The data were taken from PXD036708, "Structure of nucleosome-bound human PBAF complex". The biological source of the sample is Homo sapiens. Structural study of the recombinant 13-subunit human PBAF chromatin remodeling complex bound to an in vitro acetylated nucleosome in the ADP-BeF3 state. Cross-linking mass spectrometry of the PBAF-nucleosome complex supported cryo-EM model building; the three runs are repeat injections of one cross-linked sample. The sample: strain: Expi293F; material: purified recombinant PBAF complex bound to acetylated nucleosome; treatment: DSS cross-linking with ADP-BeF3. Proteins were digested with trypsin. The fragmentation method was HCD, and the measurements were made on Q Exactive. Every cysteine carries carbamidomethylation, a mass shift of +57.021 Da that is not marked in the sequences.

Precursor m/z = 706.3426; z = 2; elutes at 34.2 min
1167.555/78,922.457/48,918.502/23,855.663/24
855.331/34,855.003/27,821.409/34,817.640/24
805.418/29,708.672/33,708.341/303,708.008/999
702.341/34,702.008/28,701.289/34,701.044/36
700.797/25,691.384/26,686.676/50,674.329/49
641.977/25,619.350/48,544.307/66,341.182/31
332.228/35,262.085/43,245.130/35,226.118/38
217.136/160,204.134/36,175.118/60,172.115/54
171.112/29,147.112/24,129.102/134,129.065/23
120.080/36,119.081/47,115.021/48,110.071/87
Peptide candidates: {"MISSATSDTGSAKR": 0.85}
Mods: none | Mass error: -4.7 ppm | Bond coverage: 5 of 13 | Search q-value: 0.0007 | Source protein: Protein polybromo-1 (PBRM1, Q86U86) | Protein positions: 499-512 | Species: Homo sapiens | Measured neutral mass: 1410.671 Da | Specificity: one end was not made by the enzyme
Peak annotations:
1167.555/78 y12,922.457/48 y9,918.502/23 ?,855.663/24 ?
855.331/34 ?,855.003/27 ?,821.409/34 y8,817.640/24 ?
805.418/29 ?,708.672/33 ?,708.341/303 ?,708.008/999 ?
702.341/34 ?,702.008/28 ?,701.289/34 ?,701.044/36 ?
700.797/25 ?,691.384/26 ?,686.676/50 ?,674.329/49 ?
641.977/25 ?,619.350/48 y6,544.307/66 ?,341.182/31 ?
332.228/35 ?,262.085/43 ?,245.130/35 b2,226.118/38 ?
217.136/160 a2,204.134/36 ?,175.118/60 y1,172.115/54 ?
171.112/29 ?,147.112/24 ?,129.102/134 ?,129.065/23 ?
120.080/36 ?,119.081/47 ?,115.021/48 ?,110.071/87 ?